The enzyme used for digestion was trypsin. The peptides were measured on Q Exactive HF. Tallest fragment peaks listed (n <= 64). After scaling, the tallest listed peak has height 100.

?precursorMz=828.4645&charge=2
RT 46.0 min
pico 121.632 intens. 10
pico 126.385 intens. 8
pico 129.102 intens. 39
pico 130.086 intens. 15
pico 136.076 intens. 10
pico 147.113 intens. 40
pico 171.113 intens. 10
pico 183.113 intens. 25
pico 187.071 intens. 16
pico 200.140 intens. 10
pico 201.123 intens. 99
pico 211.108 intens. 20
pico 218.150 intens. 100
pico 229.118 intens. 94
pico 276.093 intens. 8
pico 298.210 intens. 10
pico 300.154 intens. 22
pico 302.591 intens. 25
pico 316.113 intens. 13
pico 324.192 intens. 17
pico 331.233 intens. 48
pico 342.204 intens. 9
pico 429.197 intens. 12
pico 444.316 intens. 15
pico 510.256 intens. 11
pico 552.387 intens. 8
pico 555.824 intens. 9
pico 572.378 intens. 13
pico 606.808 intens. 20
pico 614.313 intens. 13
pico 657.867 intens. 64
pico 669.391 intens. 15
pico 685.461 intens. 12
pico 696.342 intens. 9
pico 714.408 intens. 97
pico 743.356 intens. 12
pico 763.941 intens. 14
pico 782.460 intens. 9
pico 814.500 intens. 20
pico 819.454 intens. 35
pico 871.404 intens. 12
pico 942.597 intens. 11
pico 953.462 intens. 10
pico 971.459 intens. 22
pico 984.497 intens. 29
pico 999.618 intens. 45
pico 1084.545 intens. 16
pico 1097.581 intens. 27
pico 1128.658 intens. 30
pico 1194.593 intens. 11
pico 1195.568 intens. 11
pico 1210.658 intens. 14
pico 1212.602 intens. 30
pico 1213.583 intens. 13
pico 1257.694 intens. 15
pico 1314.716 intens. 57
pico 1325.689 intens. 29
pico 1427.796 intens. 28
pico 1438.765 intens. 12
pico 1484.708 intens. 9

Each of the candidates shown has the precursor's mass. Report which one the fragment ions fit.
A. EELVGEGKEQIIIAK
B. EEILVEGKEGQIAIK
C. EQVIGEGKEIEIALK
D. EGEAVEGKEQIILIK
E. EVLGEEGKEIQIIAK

Answer: E
Ion types: b and y; matched: 15 for A, 9 for B, 7 for C, 4 for D and 24 for E.

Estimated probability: 0.99
Ions assigned: 147.11 [y1], 218.15 [y2], 331.23 [y3], 444.32 [y4], 572.38 [y5], 685.46 [y6], 814.50 [y7], 942.60 [y8], 999.62 [y9], 1128.66 [y10], 1257.69 [y11], 1314.72 [y12], 657.87 [y12 2+], 1427.80 [y13], 714.41 [y13 2+], 763.94 [y14 2+], 229.12 [b2], 342.20 [b3], 971.46 [b9], 1084.55 [b10], 1212.60 [b11], 606.81 [b11 2+], 1325.69 [b12], 1438.77 [b13], 129.10 [y1-H2O], 130.09 [y1-NH3], 200.14 [y2-H2O], 555.82 [y10-H2O 2+], 211.11 [b2-H2O], 324.19 [b3-H2O], 510.26 [b5-H2O], 953.46 [b9-H2O], 1194.59 [b11-H2O], 1195.57 [b11-NH3], 201.12 [a2], 819.45 [prec-H2O 2+], 171.11 [internal-LG], 187.07 [internal-GE], 298.21 [internal-IIA], 300.15 [internal-LGE], 316.11 [internal-GEE], 429.20 [internal-LGEE]